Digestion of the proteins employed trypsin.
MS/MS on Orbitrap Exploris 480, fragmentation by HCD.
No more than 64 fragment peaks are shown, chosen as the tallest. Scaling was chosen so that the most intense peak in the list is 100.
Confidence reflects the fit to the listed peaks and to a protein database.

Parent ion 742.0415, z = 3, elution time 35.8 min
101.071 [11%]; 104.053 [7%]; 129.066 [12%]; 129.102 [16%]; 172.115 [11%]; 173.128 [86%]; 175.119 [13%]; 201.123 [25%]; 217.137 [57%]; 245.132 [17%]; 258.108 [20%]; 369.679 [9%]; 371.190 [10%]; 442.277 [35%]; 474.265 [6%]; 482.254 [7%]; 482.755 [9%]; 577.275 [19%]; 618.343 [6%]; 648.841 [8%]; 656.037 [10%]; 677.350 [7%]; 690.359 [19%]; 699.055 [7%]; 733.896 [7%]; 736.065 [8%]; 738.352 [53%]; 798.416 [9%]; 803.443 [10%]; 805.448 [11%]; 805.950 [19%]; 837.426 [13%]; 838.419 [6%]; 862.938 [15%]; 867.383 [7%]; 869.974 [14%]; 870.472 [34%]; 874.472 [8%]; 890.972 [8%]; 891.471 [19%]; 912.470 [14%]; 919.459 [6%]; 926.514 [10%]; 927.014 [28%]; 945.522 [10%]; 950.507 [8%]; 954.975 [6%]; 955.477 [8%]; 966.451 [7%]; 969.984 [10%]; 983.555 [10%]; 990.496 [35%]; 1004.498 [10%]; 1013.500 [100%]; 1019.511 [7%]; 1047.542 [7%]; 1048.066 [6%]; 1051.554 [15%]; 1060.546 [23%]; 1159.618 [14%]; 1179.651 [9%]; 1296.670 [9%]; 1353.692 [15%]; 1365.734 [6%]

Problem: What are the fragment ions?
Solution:
175.119,y1 +R
738.352,y6
369.679,y6++
837.426,y7 +V
950.507,y8 +L
1051.554,y9 +T
1179.651,y10 +K
1365.734,y11 +W
919.459,y15++
954.975,y16++ +A
990.496,y17++ +A
245.132,b2 +MI
217.137,a2
258.108,int. AAD
371.190,int. IAAD
104.053,M immonium
955.477,y16++ isotope

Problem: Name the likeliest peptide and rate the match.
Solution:
1) MIAADEDIWKTLVPEEAHR | 0.99
Probably mixed in: TVSDVEELGHVDAALLCTPTR, 3+, precursor 742.71. Ions: b2 201.123, y4 474.265, y5 577.275, y6 690.359, y7 803.443, y9 945.522, y10 1060.546, y11 1159.618, y12 1296.670, y13 1353.692